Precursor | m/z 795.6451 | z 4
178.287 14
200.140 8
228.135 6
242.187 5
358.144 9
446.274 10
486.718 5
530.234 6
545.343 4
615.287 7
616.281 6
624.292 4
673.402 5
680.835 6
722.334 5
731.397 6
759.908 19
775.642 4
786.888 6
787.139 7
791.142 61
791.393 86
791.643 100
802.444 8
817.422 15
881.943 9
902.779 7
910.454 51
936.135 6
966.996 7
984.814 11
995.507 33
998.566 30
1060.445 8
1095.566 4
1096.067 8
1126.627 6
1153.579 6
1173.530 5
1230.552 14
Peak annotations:
ion	m/z
y4	446.274
y5 +V	545.343
y6 +Q	673.402
y7 +E	802.444
y9 +PV	998.566
y10 +Q	1126.627
y13(2+) +PTH	731.397
y14(2+) +G	759.908
y15(2+) +D	817.422
y16(2+) +E	881.943
y17(2+) +G	910.454
y18(2+) +L	966.996
y19(2+) +G	995.507
y21(2+) +SI	1095.566
y25(3+)	902.779
y27(3+) +M(+15.99)V	984.814
b2 +QV	228.135
b11(2+)	624.292
b12(2+) +L	680.835
b3-NH3	358.144
b8-H2O(2+)	486.718
b9-NH3	1060.445
b9-H2O(2+)	530.234
b10-NH3	1173.530
b11-NH3	1230.552
b11-H2O(2+)	615.287
a2	200.140
precursor-H2O(4+)	791.142
precursor-NH3(4+)	791.393
precursor-NH3(4+) iso1	791.643
y21(2+) iso1	1096.067
Putative IDs: {"QVM(+15.99)VYTHDSIGLGEDGPTHQPVEQVASLR": "confident"}
Molecular formula: C136H215N39O47S | Calculated mass: 3178.5353 Da | Precursor error: +5.0 ppm | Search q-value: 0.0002 | Source protein: Transketolase 1 (tktA, P27302) | Taxon: Escherichia coli | Order taken from the database: Q1-V2, M3-V4, Y5-D8, S9-I10, P17-H19, P21-V22, A26-R29

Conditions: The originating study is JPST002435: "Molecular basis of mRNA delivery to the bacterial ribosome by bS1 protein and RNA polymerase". Organism: Escherichia coli. Sample conditions: fraction: peptide SEC fraction 7. The proteins underwent trypsin digestion. MS instrument: Orbitrap Fusion Lumos | fragmentation: HCD.